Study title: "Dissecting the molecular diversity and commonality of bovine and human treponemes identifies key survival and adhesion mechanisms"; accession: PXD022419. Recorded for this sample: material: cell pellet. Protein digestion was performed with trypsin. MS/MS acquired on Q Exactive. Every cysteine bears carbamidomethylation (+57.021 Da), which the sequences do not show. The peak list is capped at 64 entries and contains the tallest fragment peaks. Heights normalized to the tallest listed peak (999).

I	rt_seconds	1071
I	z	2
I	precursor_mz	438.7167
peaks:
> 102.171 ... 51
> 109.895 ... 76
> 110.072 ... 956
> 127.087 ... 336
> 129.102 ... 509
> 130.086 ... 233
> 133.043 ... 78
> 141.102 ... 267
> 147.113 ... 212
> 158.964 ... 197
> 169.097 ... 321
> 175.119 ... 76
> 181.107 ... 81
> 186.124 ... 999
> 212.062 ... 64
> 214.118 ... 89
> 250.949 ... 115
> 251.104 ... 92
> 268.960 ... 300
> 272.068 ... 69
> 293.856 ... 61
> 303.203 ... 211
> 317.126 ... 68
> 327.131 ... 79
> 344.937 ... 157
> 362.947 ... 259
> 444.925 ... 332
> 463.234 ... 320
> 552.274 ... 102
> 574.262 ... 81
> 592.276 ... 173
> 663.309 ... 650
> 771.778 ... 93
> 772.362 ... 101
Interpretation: NVAECGVK (0.99)
Precursor mass error: +2.0 ppm | Bonds covered: 5 of 7 | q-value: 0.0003 | Source protein: Mannonate dehydratase (uxuA, A0A0B7H3E3) | Location: 92-99 | Precursor neutral mass: 875.419 Da | Residues whose order the peaks leave open: N1-V2, G6-V7
Assignments: 129.102 y1-H2O, 130.086 y1-NH3, 133.043 imm(C(cam)), 147.113 y1, 186.124 a2, 214.118 b2, 303.203 y3, 317.126 CGV internal, 463.234 y4, 574.262 y5-H2O, 592.276 y5, 663.309 y6